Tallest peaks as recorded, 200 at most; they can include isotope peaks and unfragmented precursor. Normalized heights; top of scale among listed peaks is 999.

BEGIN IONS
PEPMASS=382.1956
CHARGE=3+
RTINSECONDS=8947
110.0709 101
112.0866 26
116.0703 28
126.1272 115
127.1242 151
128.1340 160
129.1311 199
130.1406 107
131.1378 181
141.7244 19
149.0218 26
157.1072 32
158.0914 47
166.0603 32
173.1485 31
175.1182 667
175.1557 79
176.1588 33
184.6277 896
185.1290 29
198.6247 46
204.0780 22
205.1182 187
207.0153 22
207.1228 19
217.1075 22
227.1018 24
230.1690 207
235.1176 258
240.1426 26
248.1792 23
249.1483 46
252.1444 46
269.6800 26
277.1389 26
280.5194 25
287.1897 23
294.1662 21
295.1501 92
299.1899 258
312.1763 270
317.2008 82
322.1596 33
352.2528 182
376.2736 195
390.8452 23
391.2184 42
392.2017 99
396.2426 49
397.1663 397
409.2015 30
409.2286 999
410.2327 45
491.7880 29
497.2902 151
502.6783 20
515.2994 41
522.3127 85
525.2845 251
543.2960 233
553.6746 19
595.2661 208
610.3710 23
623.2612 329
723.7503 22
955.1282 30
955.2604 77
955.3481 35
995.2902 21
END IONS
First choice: [+229.1629]-S[+79.9663]PELPHR (near certain, 99%)
Formula: C44[13C]4H79N13[15N]O16P
Calculated mass: 1143.5641 Da
Precursor mass error: +0.8 ppm
Share of listed intensity explained: 64%
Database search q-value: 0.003
Protein match: EF-hand domain-containing protein (CHLRE_09g399215v5, A0A2K3DEV8)
Taxon: Chlamydomonas reinhardtii
Stretches of unproven order: P2-E3
Annotated peaks:
409.2286: y3+
175.1182: y1+
397.1663: b1+
623.2612: b3+
312.1763: y2+
235.1176: internal PH
525.2845: b3-H3PO4+
595.2661: a3+
230.1690: tag ion
129.1311: tag reporter
205.1182: y3++
131.1378: tag reporter
128.1340: tag reporter
127.1242: tag reporter
126.1272: tag reporter
130.1406: tag reporter
110.0709: imm. H
392.2017: y3-NH3+
295.1501: y2-NH3+
522.3127: y4+
396.2426: b2-H3PO4+
158.0914: y1-NH3+
410.2327: y3+ 13C
391.2184: y3-H2O+
157.1072: y1-H2O+
112.0866: imm. R-NH3
227.1018: internal PE
294.1662: y2-H2O+
207.1228: internal PH-CO

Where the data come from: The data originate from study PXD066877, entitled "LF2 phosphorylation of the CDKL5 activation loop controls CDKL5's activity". The sample under study is from Chlamydomonas reinhardtii. Sample details: method: TMT 6-plex, Q Exactive Plus. The sample was digested using trypsin. Fragmented by HCD.